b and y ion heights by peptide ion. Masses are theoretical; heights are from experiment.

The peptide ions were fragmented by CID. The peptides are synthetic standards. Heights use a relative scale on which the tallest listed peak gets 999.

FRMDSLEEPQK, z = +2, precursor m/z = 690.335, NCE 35
275.171 19 y2
304.177 19 b2
315.658 1 y5²⁺
319.142 7 b5²⁺
372.200 311 y6²⁺
372.224 311 y3
375.684 1 b6²⁺
435.217 5 b3
440.205 3 b7²⁺
473.230 1 y8²⁺
501.267 132 y4
504.726 8 b8²⁺
550.244 220 b4
553.253 7 b9²⁺
617.282 15 b10²⁺
630.309 31 y5
637.276 28 b5
743.393 20 y6
750.360 76 b6
830.425 213 y7
879.403 504 b7
945.452 21 y8
1008.445 999 b8
1076.493 70 y9
1105.498 28 b9
1232.594 1 y10
1233.557 165 b10

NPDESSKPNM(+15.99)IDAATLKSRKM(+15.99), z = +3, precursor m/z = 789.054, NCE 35
269.144 7 y4²⁺
327.130 18 b3
333.192 8 y5²⁺
389.734 9 y6²⁺
428.196 33 b8²⁺
440.258 67 y7²⁺
450.249 60 y3
456.173 103 b4
475.776 26 y8²⁺
485.217 15 b9²⁺
511.295 398 y9²⁺
537.281 299 y4
543.205 99 b5
558.735 22 b10²⁺
568.808 99 y10²⁺
615.277 28 b11²⁺
625.350 37 y11²⁺
630.237 59 b6
665.376 354 y5
672.790 77 b12²⁺
708.309 100 b13²⁺
743.828 86 b14²⁺
755.889 356 y13²⁺
758.332 259 b7
778.460 321 y6
794.351 9 b15²⁺
804.416 999 y14²⁺
850.893 76 b16²⁺
855.384 14 b8
868.463 143 y15²⁺
879.508 321 y7
911.979 274 y16²⁺
914.941 18 b17²⁺
950.545 112 y8
955.495 540 y17²⁺
958.457 81 b18²⁺
969.427 9 b9
1020.017 475 y18²⁺
1021.582 199 y9
1036.507 85 b19²⁺
1077.530 152 y19²⁺
1100.555 79 b20²⁺
1116.463 16 b10
1126.057 10 y20²⁺
1136.609 60 y10
1229.547 24 b11
1249.693 18 y11
1344.574 103 b12
1415.611 26 b13
1486.648 15 b14
1587.696 6 b15
1700.780 4 b16

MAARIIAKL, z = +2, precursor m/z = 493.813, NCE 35
132.102 1 y1
203.085 32 b2
260.197 110 y2
272.157 2 b5²⁺
274.122 14 b3
279.205 2 y5²⁺
328.699 8 b6²⁺
331.234 106 y3
364.218 13 b7²⁺
392.774 26 y7²⁺
428.265 289 b8²⁺
428.292 289 y8²⁺
430.223 39 b4
444.318 21 y4
543.307 62 b5
557.402 14 y5
656.391 510 b6
713.503 13 y6
727.428 999 b7
784.540 51 y7
855.523 118 b8
855.577 118 y8

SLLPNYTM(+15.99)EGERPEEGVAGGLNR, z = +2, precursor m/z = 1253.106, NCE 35
402.246 9 y3
411.260 1 b4
459.267 64 y4
516.289 119 y5
525.303 12 b5
549.781 3 y11²⁺
587.326 91 y6
627.831 35 y12²⁺
686.394 38 y7
688.366 92 b6
704.332 4 b12²⁺
720.863 234 y14²⁺
743.416 999 y8
785.384 72 y15²⁺
789.414 23 b7
872.458 702 y9
881.901 3 b15²⁺
909.426 59 y17²⁺
910.412 17 b16²⁺
936.450 6 b8
959.946 24 b17²⁺
990.958 30 y18²⁺
995.465 20 b18²⁺
1001.501 120 y10
1023.975 18 b19²⁺
1047.979 127 y19²⁺
1052.486 28 b20²⁺
1065.492 119 b9
1096.505 252 y20²⁺
1098.554 867 y11
1109.028 18 b21²⁺
1122.514 51 b10
1153.047 77 y21²⁺
1209.589 180 y22²⁺
1254.655 67 y12
1383.698 35 y13
1407.657 196 b12
1440.719 677 y14
1504.710 8 b13
1569.762 318 y15
1633.753 233 b14
1716.797 4 y16
1762.795 288 b15
1817.845 8 y17
1819.817 16 b16
1918.885 17 b17
1989.922 31 b18

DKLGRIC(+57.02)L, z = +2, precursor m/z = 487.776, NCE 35
244.129 148 b2
281.163 1 y4²⁺
292.133 55 y2
309.673 1 y5²⁺
342.214 7 b6²⁺
357.213 179 b3
366.215 36 y6²⁺
405.217 22 y3
414.235 14 b4
422.229 249 b7²⁺
430.263 641 y7²⁺
561.318 27 y4
570.336 44 b5
618.339 839 y5
683.420 78 b6
731.423 999 y6
843.451 10 b7
859.518 1 y7

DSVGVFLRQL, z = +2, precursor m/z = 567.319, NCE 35
203.066 15 b2
260.160 96 y2
302.135 38 b3
359.156 101 b4
416.262 359 y3
437.743 33 b8²⁺
458.225 434 b5
466.290 226 y8²⁺
501.772 580 b9²⁺
509.806 29 y9²⁺
529.346 291 y4
605.293 108 b6
676.414 999 y5
718.377 179 b7
775.482 96 y6
832.504 375 y7
874.478 330 b8
931.572 16 y8
1002.537 88 b9

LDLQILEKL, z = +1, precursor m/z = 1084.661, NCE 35
342.202 135 b3
389.239 24 y3
470.261 324 b4
502.324 185 y4
583.345 619 b5
615.408 159 y5
696.429 414 b6
743.466 79 y6
825.472 854 b7
856.550 999 y7
953.567 357 b8
971.577 193 y8

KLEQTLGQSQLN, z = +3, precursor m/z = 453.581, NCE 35
133.061 32 y1
186.118 18 b3²⁺
242.186 55 b2
246.145 14 y2
250.147 7 b4²⁺
357.213 149 b6²⁺
371.229 151 b3
374.203 64 y3
461.235 14 y4
493.269 250 b9²⁺
499.287 83 b4
557.299 999 b10²⁺
589.294 54 y5
600.335 30 b5
613.841 171 b11²⁺
646.315 20 y6
713.419 70 b6
759.400 27 y7
770.441 6 b7
860.447 2 y8
898.499 2 b8
985.531 3 b9
988.506 8 y9
1117.548 2 y10

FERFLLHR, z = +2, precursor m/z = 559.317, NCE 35
175.119 377 y1
277.118 101 b2
312.178 123 y2
343.211 40 y5²⁺
347.190 68 b5²⁺
403.732 34 b6²⁺
421.261 736 y6²⁺
425.262 214 y3
433.219 193 b3
472.261 243 b7²⁺
485.783 209 y7²⁺
538.346 716 y4
580.288 65 b4
685.414 460 y5
693.372 130 b5
806.456 313 b6
841.516 30 y6
943.515 999 b7
970.558 67 y7